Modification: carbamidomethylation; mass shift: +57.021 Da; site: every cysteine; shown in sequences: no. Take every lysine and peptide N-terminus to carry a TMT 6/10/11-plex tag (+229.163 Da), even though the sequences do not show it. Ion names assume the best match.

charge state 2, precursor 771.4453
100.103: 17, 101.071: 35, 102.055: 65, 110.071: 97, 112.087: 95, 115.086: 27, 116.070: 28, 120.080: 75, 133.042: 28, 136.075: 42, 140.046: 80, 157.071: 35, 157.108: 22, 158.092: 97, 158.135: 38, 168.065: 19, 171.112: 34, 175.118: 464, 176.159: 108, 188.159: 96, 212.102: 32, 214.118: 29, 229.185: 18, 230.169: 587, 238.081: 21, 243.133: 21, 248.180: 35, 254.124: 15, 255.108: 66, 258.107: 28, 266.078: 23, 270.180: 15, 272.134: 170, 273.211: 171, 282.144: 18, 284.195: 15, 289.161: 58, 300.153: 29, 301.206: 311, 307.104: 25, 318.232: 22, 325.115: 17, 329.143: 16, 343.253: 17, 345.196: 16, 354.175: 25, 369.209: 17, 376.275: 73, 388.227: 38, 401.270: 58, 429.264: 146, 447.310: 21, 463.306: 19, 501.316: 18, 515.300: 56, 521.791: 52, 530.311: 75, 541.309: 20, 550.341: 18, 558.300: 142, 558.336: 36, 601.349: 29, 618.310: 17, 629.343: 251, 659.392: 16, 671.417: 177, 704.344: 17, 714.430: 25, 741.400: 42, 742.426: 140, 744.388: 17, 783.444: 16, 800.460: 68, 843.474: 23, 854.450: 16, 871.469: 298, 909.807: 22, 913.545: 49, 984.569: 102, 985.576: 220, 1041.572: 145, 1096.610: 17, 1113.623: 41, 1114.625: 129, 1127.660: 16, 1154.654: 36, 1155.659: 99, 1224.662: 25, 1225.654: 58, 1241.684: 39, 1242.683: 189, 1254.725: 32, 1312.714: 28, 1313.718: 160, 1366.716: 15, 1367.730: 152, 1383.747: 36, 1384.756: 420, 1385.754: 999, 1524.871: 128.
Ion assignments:
y1: 175.12
y2: 289.16
y3: 388.23
y4: 501.32
y5: 558.34
y6: 671.42
y7: 800.46
y8: 913.55
y10: 1113.62
y11: 1241.68
b1: 301.21
b2: 429.26
b4: 629.34
b5: 742.43
b6: 871.47
b8: 1041.57
b9: 1154.65
y1-H2O: 157.11
y1-NH3: 158.09
y2-NH3: 272.13
y5-NH3: 541.31
y11-NH3: 1224.66
b6-NH3: 854.45
a1: 273.21
a2: 401.27
a3: 530.31
a4: 601.35
a5: 714.43
a6: 843.47
internal-GLV: 270.18
internal-EIG-H2O: 282.14
internal-IGL: 284.20
internal-EIG: 300.15
internal-QEA: 329.14
imm Q: 101.07
imm E: 102.06
imm R-NH3: 112.09
whole tag: 230.17
Possible peptides: {"AQEAIEIGLVNR": "very high, 99%"}
Modified residues: only the fixed ones
Chemical formula: C64[13C]4H117N18[15N]O21
Precursor error: -1.0 ppm
Share of listed intensity explained: 47%
Cleavages seen: 10 of 11
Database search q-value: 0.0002
Measured neutral mass: 1540.876 Da
Residues whose order the peaks leave open: E3-A4

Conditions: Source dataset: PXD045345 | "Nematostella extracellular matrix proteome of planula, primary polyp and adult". The material is from Nematostella vectensis. Experimental condition: material: decellularized mesoglea (extracellular matrix). The sample was digested using trypsin. Spectra from Q Exactive.